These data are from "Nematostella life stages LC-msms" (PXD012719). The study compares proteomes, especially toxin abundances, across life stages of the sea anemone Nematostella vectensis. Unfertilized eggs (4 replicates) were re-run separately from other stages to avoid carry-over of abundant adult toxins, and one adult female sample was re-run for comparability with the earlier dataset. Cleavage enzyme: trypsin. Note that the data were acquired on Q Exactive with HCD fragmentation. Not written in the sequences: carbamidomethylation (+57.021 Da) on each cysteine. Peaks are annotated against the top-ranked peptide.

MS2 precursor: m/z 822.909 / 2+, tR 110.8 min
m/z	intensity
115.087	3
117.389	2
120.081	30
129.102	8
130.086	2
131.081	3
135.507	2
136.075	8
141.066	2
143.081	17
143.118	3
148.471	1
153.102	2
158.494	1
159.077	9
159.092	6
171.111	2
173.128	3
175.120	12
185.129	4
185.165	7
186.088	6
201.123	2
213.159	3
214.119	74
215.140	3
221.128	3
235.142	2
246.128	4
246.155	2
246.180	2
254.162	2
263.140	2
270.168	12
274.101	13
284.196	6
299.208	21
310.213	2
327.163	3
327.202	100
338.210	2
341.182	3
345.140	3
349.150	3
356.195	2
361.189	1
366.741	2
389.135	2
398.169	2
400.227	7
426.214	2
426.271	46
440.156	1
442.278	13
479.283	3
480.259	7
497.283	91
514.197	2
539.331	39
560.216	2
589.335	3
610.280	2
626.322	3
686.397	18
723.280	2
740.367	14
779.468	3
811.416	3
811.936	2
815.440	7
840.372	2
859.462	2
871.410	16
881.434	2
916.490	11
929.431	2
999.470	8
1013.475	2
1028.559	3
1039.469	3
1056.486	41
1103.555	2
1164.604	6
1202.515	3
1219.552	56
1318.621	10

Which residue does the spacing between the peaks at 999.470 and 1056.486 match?
A residue mass of 57.021, that of glycine (G), matches the observed gap of 57.016.

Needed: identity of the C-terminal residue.
R (arginine).

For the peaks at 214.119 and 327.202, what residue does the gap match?
The gap comes to 113.083. The residue that fits is leucine or isoleucine (L/I), residue mass 113.084.

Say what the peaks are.
y1 +R 175.120 | y2 +A 246.155 | y4 +PG 400.227 | y5 +P 497.283 | y6 +E 626.322 | y7 +N 740.367 | y8 +M 871.410 | y9 +Q 999.470 | y10 +G 1056.486 | y11 +Y 1219.552 | y11++ 610.280 | y12 +V 1318.621 | b1 +[+43.0058]-V 143.081 | b2 +A 214.119 | b3 +L 327.202 | b4 +V 426.271 | b5 +Y 589.335 | y5-NH3 480.259 | y10-NH3 1039.469 | a1 115.087 | a3 299.208 | internal-AL 185.129 | internal-LV-CO 185.165 | internal-GQ 186.088 | internal-LV 213.159 | internal-VY-CO 235.142 | internal-VY 263.140 | internal-ALV 284.196 | internal-YGQ 349.150 | imm. Y 136.075

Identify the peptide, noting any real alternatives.
[+43.0058]-VALVYGQMNEPPGAR
Chance of being right: 0.90
Alternatives: -

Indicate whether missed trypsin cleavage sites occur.
Missed sites: 0.

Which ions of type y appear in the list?
y1, y2, y4, y5, y6, y7, y8, y9, y10, y11 and y12.

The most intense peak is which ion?
What appears at m/z 327.202 is b3, namely the first 3 residues (VAL), charge 1+.